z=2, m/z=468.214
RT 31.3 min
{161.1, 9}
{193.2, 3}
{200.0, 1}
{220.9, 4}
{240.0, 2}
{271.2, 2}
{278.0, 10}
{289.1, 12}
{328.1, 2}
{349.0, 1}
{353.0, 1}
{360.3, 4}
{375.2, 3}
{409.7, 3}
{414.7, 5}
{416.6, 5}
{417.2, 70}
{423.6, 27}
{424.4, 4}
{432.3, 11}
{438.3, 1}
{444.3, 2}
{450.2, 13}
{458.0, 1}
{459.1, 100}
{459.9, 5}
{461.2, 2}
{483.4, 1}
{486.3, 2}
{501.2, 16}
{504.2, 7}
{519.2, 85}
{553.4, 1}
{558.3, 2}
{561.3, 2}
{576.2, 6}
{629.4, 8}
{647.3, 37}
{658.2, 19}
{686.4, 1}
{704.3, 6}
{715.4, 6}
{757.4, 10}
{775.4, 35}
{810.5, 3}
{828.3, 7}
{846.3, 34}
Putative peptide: GYGPGSGAGAAA 0.99
Calculated mass: 934.4145 Da; Matched intensity: 86%; Residues whose order the peaks leave open: G1-Y2
Fragment assignments:
{161.1, 9} <y2>
{193.2, 3} <a2>
{200.0, 1} <?>
{220.9, 4} <b2>
{240.0, 2} <?>
{271.2, 2} <y4-H2O>
{278.0, 10} <b3>
{289.1, 12} <y4>
{328.1, 2} <?>
{349.0, 1} <?>
{353.0, 1} <?>
{360.3, 4} <y5>
{375.2, 3} <b4>
{409.7, 3} <?>
{414.7, 5} <?>
{416.6, 5} <?>
{417.2, 70} <y6>
{423.6, 27} <?>
{424.4, 4} <?>
{432.3, 11} <b5>
{438.3, 1} <?>
{444.3, 2} <?>
{450.2, 13} <?>
{458.0, 1} <?>
{459.1, 100} <precursor-H2O²⁺>
{459.9, 5} <?>
{461.2, 2} <?>
{483.4, 1} <?>
{486.3, 2} <y7-H2O>
{501.2, 16} <b6-H2O>
{504.2, 7} <y7>
{519.2, 85} <b6>
{553.4, 1} <?>
{558.3, 2} <b7-H2O>
{561.3, 2} <y8>
{576.2, 6} <b7>
{629.4, 8} <b8-H2O>
{647.3, 37} <b8>
{658.2, 19} <y9>
{686.4, 1} <?>
{704.3, 6} <b9>
{715.4, 6} <y10>
{757.4, 10} <b10-H2O>
{775.4, 35} <b10>
{810.5, 3} <?>
{828.3, 7} <b11-H2O>
{846.3, 34} <b11>

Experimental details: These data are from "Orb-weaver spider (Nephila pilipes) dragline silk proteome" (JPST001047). The analysed material came from Nephila pilipes. Proteins were digested with trypsin. The experiment used LTQ Orbitrap as its mass spectrometer. Low-resolution MS/MS; allow 0.5 m/z on fragment masses.